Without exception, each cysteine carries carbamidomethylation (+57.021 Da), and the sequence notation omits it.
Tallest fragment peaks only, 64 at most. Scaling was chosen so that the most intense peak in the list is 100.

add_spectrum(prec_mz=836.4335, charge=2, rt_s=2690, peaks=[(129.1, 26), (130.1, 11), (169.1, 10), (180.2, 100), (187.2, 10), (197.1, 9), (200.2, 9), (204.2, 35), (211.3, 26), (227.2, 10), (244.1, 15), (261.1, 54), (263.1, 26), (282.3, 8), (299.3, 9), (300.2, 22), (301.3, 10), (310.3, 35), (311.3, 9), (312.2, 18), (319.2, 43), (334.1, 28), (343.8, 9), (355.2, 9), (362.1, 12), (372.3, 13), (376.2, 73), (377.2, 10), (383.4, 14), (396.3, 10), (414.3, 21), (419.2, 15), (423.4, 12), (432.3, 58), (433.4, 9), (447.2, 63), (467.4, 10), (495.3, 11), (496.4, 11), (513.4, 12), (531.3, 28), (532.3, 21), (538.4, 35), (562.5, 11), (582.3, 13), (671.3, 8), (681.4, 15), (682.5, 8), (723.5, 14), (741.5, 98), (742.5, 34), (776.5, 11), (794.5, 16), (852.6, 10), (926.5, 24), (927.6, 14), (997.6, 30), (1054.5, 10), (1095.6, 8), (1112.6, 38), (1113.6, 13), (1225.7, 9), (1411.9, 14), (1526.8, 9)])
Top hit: LM(ox)DAIDAGQPLVLDGK - very strong
Modified residues: oxidation on M2
Elemental formula: C72H122N18O25S
Calculated monoisotopic mass: 1670.8549 Da
Error: -1.5 ppm
Observed mass: 1670.852 Da
Order not shown by the fragments: L1-M2, G8-Q9, P10-L11, G15-K16
Explained peaks: 204.2 (y2); 319.2 (y3); 432.3 (y4); 531.3 (y5); 741.5 (y7); 926.5 (y9); 997.6 (y10); 1112.6 (y11); 1225.7 (y12); 1411.9 (y14); 261.1 (b2); 376.2 (b3); 447.2 (b4); 129.1 (y1-H2O); 187.2 (y2-NH3); 414.3 (y4-H2O); 723.5 (y7-H2O); 852.6 (y8-NH3); 1095.6 (y11-NH3); 244.1 (b2-NH3); 419.2 (a4); 377.2 (b3 isotope); 433.4 (y4 isotope); 742.5 (y7 isotope); 927.6 (y9 isotope); 1113.6 (y11 isotope)

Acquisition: Proteolysis: trypsin. The instrument in this experiment was Orbitrap Fusion; ions were fragmented by HCD. MS2 resolution: low (0.5 m/z tolerance).